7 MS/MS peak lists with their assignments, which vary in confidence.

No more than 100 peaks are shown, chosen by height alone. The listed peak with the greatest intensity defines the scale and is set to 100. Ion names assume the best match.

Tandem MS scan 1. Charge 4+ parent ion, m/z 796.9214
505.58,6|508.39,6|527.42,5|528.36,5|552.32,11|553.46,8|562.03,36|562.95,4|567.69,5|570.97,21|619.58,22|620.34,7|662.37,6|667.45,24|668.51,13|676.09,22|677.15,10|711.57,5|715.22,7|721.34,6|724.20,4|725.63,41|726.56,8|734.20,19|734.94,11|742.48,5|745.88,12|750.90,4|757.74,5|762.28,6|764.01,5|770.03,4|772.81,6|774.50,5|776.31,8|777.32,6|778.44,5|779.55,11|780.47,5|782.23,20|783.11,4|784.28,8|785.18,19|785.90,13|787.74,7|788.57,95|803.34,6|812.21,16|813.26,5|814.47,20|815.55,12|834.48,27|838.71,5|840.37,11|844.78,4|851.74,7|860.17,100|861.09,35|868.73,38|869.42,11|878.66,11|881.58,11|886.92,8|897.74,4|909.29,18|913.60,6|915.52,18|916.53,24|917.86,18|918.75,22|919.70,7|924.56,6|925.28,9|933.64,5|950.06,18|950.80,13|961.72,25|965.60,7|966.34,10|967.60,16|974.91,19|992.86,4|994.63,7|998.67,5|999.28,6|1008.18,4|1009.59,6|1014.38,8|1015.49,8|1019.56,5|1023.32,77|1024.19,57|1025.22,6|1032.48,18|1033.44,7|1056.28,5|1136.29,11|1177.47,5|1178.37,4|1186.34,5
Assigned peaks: nothing assigned
ID: unknown

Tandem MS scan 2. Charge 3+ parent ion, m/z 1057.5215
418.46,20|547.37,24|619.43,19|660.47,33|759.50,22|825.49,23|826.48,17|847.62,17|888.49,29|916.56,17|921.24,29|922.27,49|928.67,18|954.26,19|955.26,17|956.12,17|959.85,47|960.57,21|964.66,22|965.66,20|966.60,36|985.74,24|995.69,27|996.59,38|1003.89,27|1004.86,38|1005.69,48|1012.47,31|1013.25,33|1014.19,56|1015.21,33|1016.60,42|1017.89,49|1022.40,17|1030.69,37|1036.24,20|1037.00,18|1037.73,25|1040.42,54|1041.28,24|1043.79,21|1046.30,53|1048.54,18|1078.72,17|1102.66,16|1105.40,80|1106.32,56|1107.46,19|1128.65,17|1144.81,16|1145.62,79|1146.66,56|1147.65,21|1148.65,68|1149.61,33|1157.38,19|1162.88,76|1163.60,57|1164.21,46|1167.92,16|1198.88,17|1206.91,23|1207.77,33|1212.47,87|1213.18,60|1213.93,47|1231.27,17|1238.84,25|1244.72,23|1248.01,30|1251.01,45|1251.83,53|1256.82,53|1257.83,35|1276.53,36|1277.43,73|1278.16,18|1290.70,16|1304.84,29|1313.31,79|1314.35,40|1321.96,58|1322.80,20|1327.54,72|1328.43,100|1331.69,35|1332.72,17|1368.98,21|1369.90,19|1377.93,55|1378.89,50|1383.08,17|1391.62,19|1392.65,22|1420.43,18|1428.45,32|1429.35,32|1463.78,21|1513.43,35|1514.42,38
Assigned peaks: nothing assigned
ID: no confident match

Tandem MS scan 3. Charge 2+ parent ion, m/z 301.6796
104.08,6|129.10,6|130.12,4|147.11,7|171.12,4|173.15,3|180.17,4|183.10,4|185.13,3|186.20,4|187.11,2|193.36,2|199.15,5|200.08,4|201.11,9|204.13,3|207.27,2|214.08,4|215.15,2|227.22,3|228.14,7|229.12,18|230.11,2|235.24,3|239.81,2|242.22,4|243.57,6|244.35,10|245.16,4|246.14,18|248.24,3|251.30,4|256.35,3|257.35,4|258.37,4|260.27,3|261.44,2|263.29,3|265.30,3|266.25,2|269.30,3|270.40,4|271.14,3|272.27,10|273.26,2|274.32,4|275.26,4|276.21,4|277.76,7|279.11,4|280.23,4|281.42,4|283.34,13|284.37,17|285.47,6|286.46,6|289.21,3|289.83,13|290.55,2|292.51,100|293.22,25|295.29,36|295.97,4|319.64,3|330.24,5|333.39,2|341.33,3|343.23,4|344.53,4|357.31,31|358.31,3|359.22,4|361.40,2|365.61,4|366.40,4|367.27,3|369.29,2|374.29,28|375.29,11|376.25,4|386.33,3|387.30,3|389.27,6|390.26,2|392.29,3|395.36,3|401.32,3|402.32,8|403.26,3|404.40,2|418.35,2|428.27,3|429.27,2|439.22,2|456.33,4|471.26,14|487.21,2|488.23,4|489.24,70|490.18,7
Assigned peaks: nothing assigned
ID: unknown

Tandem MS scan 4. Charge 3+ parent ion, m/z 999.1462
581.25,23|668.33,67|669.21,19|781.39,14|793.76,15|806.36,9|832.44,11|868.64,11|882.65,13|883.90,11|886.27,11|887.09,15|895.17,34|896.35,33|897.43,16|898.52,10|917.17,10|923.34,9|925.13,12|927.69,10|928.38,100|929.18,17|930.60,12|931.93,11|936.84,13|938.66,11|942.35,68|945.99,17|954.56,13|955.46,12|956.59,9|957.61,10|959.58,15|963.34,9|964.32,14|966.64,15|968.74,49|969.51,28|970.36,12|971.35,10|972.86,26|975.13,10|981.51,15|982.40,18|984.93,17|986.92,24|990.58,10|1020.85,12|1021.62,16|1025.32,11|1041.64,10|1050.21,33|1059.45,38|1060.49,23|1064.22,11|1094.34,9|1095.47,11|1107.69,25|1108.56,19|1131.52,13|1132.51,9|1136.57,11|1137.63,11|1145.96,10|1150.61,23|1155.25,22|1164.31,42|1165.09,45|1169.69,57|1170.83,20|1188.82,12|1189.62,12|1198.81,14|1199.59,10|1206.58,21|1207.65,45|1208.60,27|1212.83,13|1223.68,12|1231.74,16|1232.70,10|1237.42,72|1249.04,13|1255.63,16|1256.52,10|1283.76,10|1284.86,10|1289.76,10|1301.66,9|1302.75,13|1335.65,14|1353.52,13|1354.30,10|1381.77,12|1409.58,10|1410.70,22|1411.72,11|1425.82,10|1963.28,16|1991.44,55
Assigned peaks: nothing assigned
ID: no reliable match

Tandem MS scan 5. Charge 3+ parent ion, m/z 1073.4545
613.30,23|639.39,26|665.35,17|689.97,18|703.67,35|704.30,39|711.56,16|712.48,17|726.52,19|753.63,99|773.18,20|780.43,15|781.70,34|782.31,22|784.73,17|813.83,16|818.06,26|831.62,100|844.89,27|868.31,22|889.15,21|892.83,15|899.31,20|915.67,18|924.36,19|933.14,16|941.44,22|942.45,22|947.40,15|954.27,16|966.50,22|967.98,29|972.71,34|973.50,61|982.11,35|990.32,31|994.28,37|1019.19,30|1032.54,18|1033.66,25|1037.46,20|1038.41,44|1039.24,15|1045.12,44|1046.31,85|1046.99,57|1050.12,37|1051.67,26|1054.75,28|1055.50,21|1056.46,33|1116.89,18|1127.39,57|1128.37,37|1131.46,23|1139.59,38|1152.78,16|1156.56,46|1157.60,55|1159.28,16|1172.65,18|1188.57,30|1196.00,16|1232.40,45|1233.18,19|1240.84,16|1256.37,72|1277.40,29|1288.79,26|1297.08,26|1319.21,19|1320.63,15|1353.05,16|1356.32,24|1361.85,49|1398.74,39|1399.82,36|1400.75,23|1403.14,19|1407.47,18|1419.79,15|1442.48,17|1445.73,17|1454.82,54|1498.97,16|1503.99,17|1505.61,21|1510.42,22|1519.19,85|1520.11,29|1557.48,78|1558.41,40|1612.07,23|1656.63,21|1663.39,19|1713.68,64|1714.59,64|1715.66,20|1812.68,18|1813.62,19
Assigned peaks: nothing assigned
ID: unidentified

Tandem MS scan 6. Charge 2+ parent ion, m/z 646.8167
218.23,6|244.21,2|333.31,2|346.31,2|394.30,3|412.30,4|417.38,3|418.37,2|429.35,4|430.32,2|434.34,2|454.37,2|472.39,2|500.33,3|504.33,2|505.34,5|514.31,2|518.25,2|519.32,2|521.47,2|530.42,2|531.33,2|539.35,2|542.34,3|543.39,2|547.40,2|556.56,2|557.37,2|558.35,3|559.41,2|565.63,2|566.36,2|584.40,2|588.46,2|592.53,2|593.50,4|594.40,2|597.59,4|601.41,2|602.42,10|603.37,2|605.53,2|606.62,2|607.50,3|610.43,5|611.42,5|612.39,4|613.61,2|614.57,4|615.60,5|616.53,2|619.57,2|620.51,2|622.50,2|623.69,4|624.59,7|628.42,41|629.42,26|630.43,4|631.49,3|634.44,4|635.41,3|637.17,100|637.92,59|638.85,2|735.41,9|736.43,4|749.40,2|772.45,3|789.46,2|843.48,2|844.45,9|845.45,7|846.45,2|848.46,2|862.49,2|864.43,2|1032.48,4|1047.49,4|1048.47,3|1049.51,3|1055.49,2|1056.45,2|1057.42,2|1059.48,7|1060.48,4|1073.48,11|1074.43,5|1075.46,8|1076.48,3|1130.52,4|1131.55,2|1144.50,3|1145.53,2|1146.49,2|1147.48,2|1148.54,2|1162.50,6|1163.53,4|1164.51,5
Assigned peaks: nothing assigned
ID: none found

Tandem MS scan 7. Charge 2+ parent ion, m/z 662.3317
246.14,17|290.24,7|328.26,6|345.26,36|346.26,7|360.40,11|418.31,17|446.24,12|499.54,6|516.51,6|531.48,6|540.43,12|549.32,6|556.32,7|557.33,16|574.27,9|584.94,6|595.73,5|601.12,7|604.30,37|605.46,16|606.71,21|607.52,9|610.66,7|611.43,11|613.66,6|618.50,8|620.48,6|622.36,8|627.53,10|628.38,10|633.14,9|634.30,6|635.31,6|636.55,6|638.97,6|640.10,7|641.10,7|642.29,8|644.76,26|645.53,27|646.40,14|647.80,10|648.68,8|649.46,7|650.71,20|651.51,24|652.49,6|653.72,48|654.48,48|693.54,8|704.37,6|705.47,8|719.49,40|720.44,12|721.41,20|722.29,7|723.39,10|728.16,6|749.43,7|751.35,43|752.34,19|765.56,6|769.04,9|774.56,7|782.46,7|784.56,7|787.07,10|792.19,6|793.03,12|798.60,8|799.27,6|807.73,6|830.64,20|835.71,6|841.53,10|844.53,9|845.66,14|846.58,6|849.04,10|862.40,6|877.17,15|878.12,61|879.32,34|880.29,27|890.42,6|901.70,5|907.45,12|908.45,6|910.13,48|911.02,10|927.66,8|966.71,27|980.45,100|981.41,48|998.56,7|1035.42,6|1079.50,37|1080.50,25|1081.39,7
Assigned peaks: nothing assigned
ID: unidentified

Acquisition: Sample from Magallana gigas. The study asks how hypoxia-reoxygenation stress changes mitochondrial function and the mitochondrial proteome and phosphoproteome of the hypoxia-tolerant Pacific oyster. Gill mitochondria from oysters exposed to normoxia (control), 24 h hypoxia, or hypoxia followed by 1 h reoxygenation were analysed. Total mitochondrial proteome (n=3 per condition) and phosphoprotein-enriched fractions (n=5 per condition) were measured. Digest: trypsin. The fragment scans are low resolution (about ±0.5 m/z).